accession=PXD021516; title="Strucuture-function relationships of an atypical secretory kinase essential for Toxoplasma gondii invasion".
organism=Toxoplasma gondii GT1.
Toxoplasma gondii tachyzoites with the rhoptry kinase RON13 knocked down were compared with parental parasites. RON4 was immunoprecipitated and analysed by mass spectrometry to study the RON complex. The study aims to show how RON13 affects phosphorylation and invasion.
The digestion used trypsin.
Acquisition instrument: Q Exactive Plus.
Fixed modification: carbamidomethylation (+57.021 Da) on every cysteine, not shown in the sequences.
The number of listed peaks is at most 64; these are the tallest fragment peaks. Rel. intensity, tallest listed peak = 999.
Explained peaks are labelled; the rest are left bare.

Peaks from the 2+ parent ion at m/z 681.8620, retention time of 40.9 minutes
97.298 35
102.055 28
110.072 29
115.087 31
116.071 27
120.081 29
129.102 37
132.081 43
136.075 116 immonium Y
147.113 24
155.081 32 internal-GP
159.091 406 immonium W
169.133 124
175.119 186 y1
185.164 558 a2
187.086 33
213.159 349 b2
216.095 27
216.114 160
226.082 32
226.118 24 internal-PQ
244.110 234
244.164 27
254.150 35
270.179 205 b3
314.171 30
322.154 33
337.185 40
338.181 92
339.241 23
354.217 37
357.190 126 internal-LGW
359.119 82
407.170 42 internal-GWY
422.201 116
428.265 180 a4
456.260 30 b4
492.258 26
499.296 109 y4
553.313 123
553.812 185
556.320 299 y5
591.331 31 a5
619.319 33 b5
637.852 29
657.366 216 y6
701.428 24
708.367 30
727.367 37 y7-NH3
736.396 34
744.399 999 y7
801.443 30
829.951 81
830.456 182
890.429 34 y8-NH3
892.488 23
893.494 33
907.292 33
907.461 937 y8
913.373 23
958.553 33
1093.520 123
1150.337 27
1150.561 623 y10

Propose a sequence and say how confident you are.
VLGWYSTGPQVR [high, 99%]

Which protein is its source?
Mov34/MPN/PAD-1 family protein (TGGT1_269250, A0A125YH11), residues 117 to 128.

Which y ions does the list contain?
y1, y4, y5, y6, y7, y8 and y10.